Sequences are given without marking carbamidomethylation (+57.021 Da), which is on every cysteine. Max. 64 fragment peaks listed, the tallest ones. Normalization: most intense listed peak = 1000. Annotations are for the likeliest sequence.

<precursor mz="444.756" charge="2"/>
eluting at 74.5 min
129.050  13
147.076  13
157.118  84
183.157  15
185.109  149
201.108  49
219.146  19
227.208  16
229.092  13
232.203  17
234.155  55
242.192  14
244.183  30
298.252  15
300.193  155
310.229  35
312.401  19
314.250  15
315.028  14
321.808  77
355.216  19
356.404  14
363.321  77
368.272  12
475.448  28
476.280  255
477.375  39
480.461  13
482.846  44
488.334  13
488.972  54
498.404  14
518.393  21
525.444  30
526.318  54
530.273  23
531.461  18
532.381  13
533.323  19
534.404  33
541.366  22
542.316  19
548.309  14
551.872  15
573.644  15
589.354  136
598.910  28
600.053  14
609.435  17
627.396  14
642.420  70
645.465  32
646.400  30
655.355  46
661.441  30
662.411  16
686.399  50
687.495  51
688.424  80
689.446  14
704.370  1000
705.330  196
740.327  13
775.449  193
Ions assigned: 476.280: y4, 589.354: y5 +I, 704.370: y6 +D, 775.449: y7 +A, 526.318: b5, 655.355: b6 +E, 686.399: y6-H2O
ID: LADILESK
Confidence: 99%
Lower-ranked matches: n/a
PTMs: none; Intensity explained: 47%; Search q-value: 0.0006; Source protein: Fused isobutyryl-CoA mutase (icmF, Q6MLZ8); Residues: 397-404; Precursor neutral mass: 887.497 Da; Order not shown by the fragments: S7-K8

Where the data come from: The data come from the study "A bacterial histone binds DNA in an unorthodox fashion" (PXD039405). Recorded for this sample: organism: Bdellovibrio bacteriovorus; material: cells; extract: sucrose gradient top fraction (soluble cytosolic proteins); method: LTQ Orbitrap Velos, CID, 120 min stepped gradient. Enzyme used for proteolysis: trypsin. Acquired with CID fragmentation.